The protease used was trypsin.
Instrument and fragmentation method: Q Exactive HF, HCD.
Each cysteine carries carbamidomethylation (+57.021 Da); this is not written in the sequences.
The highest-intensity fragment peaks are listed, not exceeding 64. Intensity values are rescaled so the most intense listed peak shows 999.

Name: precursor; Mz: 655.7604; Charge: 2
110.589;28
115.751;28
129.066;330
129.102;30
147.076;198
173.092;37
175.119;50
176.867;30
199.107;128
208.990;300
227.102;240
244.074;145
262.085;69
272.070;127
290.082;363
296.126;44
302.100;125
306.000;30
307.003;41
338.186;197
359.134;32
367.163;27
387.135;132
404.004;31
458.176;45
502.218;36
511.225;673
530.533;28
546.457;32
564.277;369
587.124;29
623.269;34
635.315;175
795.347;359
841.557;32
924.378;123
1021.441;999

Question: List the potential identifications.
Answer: ECPECAPEYR (prob. 99%)

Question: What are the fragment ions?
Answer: [(175.119, "y1"), (199.107, "internal-PE-CO"), (227.102, "internal-PE"), (262.085, "a2"), (272.070, "b2-H2O"), (290.082, "b2"), (338.186, "y2"), (359.134, "a3"), (387.135, "b3"), (502.218, "y8-H2O++"), (511.225, "y8++"), (564.277, "y4"), (635.315, "y5"), (795.347, "y6"), (924.378, "y7"), (1021.441, "y8")]